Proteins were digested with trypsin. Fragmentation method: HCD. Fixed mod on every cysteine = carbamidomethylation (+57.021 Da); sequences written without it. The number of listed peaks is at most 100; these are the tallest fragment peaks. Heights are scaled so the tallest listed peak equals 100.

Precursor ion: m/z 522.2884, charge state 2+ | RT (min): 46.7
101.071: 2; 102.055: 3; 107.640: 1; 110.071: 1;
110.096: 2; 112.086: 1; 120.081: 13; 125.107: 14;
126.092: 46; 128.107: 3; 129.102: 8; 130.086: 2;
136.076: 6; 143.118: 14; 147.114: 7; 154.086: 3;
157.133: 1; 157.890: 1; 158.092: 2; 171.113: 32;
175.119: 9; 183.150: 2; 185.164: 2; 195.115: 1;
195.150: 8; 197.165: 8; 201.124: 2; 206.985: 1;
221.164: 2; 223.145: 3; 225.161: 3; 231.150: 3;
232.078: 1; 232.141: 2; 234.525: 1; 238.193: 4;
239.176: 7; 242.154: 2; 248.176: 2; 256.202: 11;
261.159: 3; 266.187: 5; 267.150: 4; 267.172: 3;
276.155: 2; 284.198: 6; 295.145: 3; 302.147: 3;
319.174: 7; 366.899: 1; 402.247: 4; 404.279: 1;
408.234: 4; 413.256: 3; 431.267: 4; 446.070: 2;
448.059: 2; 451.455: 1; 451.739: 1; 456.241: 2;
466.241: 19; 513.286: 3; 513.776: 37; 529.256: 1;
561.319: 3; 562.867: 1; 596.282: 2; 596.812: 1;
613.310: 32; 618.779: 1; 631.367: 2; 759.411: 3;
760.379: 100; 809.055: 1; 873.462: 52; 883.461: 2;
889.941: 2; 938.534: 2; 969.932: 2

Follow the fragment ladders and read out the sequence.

Given a precursor m/z of 522.2884 and a charge of 2+, the neutral mass equals 1042.562 Da.

y ladder from the C-terminus, baseline water + proton = 19.018:
y1 175.119: +156.101 = R
y2 232.141: +57.022 = G
y3 319.174: +87.033 = S
y4 466.241: +147.067 = F
y5 613.310: +147.069 = F
y6 760.379: +147.069 = F
y7 873.462: +113.083 = L/I
From: last y ion; to: whole peptide (MH+); difference: 170.11 = a mass that would fit A + V, or G + L/I

b series, read from the N-terminus, starting from a proton (1.007):
b(n) 171.113: +170.106 = a mass that would fit A + V, or G + L/I
b(n) 284.198: +113.085 = L/I
b(n) 431.267: +147.069 = F

Sequence with mass gaps: [170.106]LFFFSGR. Leu and Ile weigh the same, so both are written L.

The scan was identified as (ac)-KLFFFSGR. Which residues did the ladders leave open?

170.106 = (ac)-K (calculated 170.106)
Total: 1042.560 Da calculated, 1042.562 Da from the precursor.

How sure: near certain, 99%
Peak annotations:
ion	m/z
R-NH3 immonium	112.086
F immonium	120.081
a1	143.118
y1-NH3	158.092
b1	171.113
y1	175.119
y2	232.141
a2	256.202
int LF	261.159
b2-H2O	266.187
int FF-CO	267.150
b2-NH3	267.172
b2	284.198
int FF	295.145
y3-NH3	302.147
y3	319.174
b3-H2O	413.256
b3	431.267
y4	466.241
precursor-H2O²⁺	513.286
precursor-NH3²⁺	513.776
y5-NH3	596.282
y5	613.310
y6	760.379
y7	873.462